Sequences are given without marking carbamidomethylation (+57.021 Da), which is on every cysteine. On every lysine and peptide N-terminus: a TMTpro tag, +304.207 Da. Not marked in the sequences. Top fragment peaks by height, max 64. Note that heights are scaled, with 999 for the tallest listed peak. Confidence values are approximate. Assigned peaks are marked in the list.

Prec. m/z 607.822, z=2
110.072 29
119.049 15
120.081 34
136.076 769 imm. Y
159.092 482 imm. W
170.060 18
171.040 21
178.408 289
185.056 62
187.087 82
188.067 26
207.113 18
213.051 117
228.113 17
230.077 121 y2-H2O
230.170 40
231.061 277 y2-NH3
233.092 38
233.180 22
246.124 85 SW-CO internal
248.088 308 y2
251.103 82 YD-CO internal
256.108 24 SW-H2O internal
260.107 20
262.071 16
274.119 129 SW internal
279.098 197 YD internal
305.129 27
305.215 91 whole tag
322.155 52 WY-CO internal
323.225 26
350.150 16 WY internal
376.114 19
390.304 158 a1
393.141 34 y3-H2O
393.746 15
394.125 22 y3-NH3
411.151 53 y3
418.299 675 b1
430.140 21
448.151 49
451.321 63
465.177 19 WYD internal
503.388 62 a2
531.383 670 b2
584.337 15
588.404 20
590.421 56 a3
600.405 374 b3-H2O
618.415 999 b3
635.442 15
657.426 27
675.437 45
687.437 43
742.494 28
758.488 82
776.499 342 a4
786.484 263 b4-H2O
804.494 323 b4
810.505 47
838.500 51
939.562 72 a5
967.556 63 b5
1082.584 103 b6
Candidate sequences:
* LISWYDN (confidence 99%)
Monoisotopic mass: 1213.6304 Da; Explained intensity: 83%; Neutral mass: 1213.629 Da; Order not fixed by the main ion series: none

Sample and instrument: Sample source (organism): Homo sapiens. Sample details: strain: HCT116; material: cell lysate; extract: soluble fraction after 48-58 °C heat gradient; multiplexed treatments: water control, O-acetyl-ADP-ribose, ADP-ribose, nicotinamide, NAD, AMP (1 mM each). Enzyme: trypsin. The instrument in this experiment was Orbitrap Fusion Lumos; ions were fragmented by HCD.